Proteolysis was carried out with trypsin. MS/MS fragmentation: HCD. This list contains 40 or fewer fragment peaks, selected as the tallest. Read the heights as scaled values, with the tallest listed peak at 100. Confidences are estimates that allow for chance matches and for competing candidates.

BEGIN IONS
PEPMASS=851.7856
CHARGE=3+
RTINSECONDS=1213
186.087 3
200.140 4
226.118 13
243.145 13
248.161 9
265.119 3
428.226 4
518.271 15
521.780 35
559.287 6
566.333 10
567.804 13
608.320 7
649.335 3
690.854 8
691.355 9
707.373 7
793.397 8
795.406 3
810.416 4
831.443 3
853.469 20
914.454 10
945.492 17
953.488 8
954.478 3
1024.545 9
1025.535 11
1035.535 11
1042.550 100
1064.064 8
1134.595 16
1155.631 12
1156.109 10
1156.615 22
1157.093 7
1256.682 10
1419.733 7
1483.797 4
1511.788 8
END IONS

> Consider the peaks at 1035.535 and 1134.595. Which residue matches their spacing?
The gap is 99.060, which matches valine (V), residue mass 99.068.

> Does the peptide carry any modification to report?
Yes, it bears carbamylation on the N-terminus.

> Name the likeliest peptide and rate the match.
(carb)-AKGQPREPQVYTLPPSRDELTK
Confidence: 0.99

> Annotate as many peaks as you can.
186.09: internal-GQ
226.12: b2-NH3+
243.15: b2+
248.16: y2+
265.12: internal-YT
428.23: b4+
518.27: b9++
521.78: y9++
559.29: b10-NH3++
567.80: b10++
649.34: b11++
690.85: b12-H2O++
691.36: b12-NH3++
793.40: b7-NH3+
810.42: b7+
853.47: b15++
945.49: y8+
1024.55: y9-H2O+
1025.54: y9-NH3+
1035.54: b9+
1042.55: y9+
1134.60: b10+
1155.63: y10+
1156.11: y20++
1156.62: y20++ isotope
1256.68: y11+
1419.73: y12+
1483.80: a13+
1511.79: b13+

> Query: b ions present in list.
b2, b4, b7, b9, b10, b11, b13 and b15.

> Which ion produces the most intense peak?
The annotation at m/z 1042.550 is y9+, which stands for the last 9 residues (PPSRDELTK), charge 1+.

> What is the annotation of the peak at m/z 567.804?
mz=567.804; ion=b10++; description=the first 10 residues (AKGQPREPQV), charge 2+